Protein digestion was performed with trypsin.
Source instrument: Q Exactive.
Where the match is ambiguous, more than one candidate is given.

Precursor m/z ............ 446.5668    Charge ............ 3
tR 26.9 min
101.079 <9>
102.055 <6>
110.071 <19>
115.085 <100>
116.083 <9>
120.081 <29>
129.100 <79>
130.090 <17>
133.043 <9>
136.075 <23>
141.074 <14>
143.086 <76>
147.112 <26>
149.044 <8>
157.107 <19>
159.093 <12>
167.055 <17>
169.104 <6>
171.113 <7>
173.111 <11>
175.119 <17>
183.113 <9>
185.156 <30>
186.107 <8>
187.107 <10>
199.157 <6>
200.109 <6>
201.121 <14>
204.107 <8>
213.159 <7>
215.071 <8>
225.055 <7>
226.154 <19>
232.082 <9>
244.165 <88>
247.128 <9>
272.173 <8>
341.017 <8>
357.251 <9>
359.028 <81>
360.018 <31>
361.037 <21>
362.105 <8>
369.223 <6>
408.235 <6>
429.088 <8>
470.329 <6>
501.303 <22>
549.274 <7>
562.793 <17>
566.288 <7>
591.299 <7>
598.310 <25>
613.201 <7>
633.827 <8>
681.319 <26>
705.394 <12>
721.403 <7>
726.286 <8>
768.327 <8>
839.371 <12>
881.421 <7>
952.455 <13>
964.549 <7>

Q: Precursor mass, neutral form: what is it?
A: Subtract 1.00728 from the m/z and multiply the result by 3: 1336.679 Da.

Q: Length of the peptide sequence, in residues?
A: Number of residues: 12.

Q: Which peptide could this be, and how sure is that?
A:
#1 AAAC[Carbamidomethyl]EDHILLPK (firm, 99%)

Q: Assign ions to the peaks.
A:
* 102.055 = immonium E
* 110.071 = immonium H
* 115.085 = a2
* 133.043 = immonium C(cam)
* 147.112 = y1
* 226.154 = y2-H2O
* 244.165 = y2
* 357.251 = y3
* 470.329 = y4
* 562.793 = y9++
* 598.310 = y10++
* 633.827 = y11++
* 964.549 = y8

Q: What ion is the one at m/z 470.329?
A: m/z 470.329 represents y4, namely the last 4 residues (LLPK), charge 1+.